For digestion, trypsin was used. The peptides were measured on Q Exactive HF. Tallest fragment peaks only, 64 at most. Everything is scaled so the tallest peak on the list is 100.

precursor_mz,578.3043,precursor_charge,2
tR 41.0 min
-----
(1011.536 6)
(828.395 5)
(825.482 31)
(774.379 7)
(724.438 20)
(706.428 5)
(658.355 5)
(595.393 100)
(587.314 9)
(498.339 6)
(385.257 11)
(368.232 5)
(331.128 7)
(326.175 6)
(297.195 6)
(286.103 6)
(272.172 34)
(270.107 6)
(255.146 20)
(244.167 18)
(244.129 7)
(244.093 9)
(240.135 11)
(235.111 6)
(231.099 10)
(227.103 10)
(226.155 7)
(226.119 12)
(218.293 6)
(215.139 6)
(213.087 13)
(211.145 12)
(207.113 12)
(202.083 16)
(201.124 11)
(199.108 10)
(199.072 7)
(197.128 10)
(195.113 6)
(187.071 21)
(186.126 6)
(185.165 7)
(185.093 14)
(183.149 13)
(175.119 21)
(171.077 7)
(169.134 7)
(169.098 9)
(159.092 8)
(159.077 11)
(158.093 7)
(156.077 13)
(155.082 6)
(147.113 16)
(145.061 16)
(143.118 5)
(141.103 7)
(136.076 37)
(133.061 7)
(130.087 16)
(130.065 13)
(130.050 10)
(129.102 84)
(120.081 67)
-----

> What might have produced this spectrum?
1. SGGETEPLLPR | 99%

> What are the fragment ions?
y5 (595.393) | y2 (272.172) | y7 (825.482) | y1 (175.119) | y6 (724.438) | y2-NH3 (255.146) | b3 (202.083) | b2 (145.061) | y3 (385.257) | internal GGE (244.093) | b4 (331.128) | y1-NH3 (158.093) | y4 (498.339) | y9 (1011.536) | y6-H2O (706.428) | y3-NH3 (368.232)

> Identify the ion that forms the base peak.
The signal at m/z 595.393 corresponds to y5, namely the last 5 residues (PLLPR), charge 1+.

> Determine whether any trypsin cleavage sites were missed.
The peptide contains none.

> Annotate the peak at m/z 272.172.
m/z 272.172 is due to y2, that is, the last 2 residues (PR), charge 1+.